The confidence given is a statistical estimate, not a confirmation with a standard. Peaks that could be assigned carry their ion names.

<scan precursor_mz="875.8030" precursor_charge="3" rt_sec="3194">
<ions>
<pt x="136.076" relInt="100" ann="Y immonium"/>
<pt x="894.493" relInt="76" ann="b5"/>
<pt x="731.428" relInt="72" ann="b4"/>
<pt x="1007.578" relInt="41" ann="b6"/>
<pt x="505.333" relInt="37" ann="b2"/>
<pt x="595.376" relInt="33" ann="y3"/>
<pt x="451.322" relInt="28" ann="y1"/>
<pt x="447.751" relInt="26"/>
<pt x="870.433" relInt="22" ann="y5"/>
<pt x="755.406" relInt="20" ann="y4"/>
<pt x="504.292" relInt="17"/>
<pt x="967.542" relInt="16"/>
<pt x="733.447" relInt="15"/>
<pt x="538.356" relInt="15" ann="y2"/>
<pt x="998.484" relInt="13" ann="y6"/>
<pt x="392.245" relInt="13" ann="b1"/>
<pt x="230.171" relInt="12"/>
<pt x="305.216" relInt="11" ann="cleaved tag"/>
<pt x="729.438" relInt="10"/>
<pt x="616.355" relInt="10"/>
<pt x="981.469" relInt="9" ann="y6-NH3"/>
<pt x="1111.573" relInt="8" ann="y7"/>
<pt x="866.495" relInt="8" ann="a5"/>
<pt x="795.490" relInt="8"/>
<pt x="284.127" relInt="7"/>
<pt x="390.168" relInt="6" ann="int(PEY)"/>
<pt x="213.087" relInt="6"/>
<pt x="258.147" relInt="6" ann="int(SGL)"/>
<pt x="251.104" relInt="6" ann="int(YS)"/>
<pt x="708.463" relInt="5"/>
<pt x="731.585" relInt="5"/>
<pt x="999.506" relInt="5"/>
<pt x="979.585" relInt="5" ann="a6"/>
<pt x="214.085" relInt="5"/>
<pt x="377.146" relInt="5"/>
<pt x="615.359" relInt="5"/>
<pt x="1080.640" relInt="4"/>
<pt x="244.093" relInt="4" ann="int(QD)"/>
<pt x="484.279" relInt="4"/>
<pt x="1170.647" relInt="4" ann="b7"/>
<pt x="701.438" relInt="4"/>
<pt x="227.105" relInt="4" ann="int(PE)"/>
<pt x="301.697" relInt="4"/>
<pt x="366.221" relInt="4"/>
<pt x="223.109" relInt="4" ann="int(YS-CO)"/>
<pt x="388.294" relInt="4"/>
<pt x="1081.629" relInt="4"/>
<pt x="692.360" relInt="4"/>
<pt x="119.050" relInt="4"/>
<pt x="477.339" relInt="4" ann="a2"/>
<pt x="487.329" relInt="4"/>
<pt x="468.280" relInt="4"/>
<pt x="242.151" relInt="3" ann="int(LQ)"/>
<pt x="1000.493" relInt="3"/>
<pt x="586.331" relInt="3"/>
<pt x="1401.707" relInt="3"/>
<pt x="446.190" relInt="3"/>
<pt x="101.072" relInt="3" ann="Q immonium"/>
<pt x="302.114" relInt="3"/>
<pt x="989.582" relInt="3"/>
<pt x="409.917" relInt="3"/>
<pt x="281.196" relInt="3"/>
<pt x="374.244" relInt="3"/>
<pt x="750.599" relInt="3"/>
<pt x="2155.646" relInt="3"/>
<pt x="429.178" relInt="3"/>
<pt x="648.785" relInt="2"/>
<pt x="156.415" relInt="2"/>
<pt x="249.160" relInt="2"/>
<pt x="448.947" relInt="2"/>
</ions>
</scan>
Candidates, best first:
* (tmtpro)-SLPEYLYSSGLLQDC(cam)GSK(tmtpro) (confident)
Modifications: a TMTpro tag on the N-terminus, carbamidomethylation on C15 and a TMTpro tag on K18 | Mass error: +8.3 ppm | Matched intensity: 69% | Bond coverage: 13 of 17 | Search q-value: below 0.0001 | Protein match: Acyl-coenzyme A thioesterase MBLAC2 (Mblac2, Q8BL86) | Taxon: Mus musculus
Looks chimeric with: (tmtpro)-LSIDYALTGSYDGAVSLGSK(tmtpro) [z=3] - y4 (708.463); b4 (733.447); y5 (795.490); b6 (967.542)

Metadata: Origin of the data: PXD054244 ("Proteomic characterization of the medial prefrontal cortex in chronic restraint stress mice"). The biological material was derived from Mus musculus. The sample: material: medial prefrontal cortex. Digestion protease: trypsin. Mass spectrometer: Orbitrap Fusion Lumos.